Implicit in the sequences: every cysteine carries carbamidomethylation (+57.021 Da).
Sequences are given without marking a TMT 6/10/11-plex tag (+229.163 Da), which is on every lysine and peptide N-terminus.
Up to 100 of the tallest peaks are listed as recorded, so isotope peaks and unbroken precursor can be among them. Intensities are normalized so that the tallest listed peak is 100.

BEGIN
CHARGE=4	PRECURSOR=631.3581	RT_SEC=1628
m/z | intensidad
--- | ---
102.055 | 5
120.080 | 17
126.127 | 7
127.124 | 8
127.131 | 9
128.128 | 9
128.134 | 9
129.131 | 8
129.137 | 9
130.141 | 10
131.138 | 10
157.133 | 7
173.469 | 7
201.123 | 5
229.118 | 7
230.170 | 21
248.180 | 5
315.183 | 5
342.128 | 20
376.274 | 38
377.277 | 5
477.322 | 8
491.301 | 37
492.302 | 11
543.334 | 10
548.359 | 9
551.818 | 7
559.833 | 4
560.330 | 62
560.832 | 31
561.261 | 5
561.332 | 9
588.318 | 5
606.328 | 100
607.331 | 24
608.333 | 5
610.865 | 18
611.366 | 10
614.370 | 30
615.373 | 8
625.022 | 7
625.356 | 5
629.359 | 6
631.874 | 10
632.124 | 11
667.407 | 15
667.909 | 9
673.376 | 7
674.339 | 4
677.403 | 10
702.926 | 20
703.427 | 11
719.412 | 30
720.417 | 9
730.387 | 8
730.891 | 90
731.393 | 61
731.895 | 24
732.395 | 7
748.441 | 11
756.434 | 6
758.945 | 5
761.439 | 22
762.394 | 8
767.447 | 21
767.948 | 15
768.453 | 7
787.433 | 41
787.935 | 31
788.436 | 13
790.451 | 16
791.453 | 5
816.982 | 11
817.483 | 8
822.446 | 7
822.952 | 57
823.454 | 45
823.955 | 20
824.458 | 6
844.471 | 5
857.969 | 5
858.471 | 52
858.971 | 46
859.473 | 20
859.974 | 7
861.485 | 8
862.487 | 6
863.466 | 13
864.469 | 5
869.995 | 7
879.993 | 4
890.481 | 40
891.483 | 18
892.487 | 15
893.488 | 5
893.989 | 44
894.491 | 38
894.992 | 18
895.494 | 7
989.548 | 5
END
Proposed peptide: AIEAFEVEAIKN(deam)AEATK
Assignment confidence: fairly confident, 90%
Mods: deamidation on N12
Elemental formula: C105[13C]12H191N22[15N]3O35
Matched intensity: 31%
Bond coverage: 14 of 16
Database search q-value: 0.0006
Protein: ATP synthase subunit d, mitochondrial (CTHT_0014470, G0S1Q8)
Protein positions: 91-107
Protein's organism: Chaetomium thermophilum
Measured neutral mass: 2521.403 Da
Residues whose order the peaks leave open: A1-E3
Annotated peaks:
376.27: y1
477.32: y2
548.36: y3
677.40: y4
748.44: y5
863.47: y6
610.87: y7++
667.41: y8++
702.93: y9++
767.45: y10++
816.98: y11++
543.33: b3
614.37: b4
761.44: b5
890.48: b6
989.55: b7
862.49: a6
102.06: immonium E
120.08: immonium F
230.17: cleaved tag
126.13: reporter ion
127.12: reporter ion
127.13: reporter ion
128.13: reporter ion
128.13: reporter ion
129.13: reporter ion
129.14: reporter ion
130.14: reporter ion
131.14: reporter ion
377.28: y1 13C
611.37: y7++ 13C
615.37: b4 13C
667.91: y8++ 13C
703.43: y9++ 13C
767.95: y10++ 13C
768.45: y10++ 13C2
817.48: y11++ 13C
864.47: y6 13C
891.48: b6 13C
892.49: b6 13C2
893.49: b6 13C3

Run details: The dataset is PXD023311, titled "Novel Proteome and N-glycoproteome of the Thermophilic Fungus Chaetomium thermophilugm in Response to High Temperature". Organism(s): Thermochaetoides thermophila. The sample: strain: CGMCC 3.17990; material: mycelium; medium: CCM medium; time: 3 days growth; temperature: 30, 50 and 55 °C mixed in one TMT set; fraction: 11. Peptides were produced with trypsin as the protease. Peptides were fragmented with HCD and the spectra were recorded on Q Exactive Plus.